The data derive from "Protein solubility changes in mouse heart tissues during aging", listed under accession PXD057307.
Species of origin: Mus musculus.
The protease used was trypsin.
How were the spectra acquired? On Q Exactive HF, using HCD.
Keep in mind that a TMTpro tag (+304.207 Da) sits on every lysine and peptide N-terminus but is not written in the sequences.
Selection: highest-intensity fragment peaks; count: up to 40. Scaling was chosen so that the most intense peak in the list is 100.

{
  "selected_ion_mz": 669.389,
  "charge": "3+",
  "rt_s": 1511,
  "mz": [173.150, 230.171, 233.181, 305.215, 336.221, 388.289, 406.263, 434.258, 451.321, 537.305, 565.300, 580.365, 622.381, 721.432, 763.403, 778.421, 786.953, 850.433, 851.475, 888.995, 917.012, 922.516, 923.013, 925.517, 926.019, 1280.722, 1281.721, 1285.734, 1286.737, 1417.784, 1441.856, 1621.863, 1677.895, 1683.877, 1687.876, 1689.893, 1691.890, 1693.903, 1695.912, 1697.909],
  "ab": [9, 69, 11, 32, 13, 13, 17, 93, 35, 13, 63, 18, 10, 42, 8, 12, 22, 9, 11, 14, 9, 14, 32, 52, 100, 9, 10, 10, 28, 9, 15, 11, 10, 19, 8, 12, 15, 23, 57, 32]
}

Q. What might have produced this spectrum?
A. EMPTSGSKEK 0.99

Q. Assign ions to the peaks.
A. 434.258 is b(1), 565.300 is b(2), 721.432 is y(8)^2, 451.321 is y(1), 305.215 is intact tag, 786.953 is y(9)^2, 580.365 is y(2), 406.263 is a(1), 1441.856 is y(8), 537.305 is a(2), 778.421 is b(9)^2, 622.381 is y(6)^2, 850.433 is b(5), 763.403 is b(4)

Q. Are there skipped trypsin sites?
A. Missed cleavage count: 1; located after K8.

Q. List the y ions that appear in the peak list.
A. y1, y2, y6, y8 and y9.

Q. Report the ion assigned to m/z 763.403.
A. The peak at m/z 763.403 comes from b(4), that is, the first 4 residues (EMPT), charge 1+.

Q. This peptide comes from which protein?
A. Bifunctional glutamate/proline--tRNA ligase (Eprs1, Q8CGC7), residues 709 to 718.